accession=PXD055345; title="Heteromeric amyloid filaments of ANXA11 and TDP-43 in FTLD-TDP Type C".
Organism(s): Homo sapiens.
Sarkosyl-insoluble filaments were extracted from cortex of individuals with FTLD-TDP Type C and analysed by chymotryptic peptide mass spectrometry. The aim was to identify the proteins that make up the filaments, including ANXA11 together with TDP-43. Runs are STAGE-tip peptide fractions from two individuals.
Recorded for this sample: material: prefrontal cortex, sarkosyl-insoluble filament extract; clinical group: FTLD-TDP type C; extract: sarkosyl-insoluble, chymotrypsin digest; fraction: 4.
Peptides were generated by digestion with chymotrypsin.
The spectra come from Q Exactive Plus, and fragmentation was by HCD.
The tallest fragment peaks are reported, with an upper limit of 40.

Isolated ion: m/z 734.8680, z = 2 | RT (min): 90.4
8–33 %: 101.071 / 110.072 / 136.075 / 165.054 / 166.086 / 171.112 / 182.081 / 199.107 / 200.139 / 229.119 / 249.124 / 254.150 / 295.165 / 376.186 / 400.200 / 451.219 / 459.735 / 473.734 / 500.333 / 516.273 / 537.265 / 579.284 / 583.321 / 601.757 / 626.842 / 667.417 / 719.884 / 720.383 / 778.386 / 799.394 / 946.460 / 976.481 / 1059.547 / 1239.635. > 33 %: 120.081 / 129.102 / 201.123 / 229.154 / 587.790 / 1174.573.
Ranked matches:
- TPKQQTDFLDIY [0.99]
PTMs: none | Precursor error: -2.1 ppm | Protein match: LETM1 domain-containing protein 1 (LETMD1, Q6P1Q0) | Protein positions: 172-183
Assignments:
immonium Q	101.071
immonium F	120.081
immonium Y	136.075
a2	171.112
y1	182.081
b2	199.107
internal-LD-CO	201.123
internal-LD	229.119
y2	295.165
internal-DFL	376.186
b7^2+	400.200
b8^2+	473.734
b5	583.321
b10^2+	587.790
b7	799.394
b8	946.460
b9	1059.547
b10	1174.573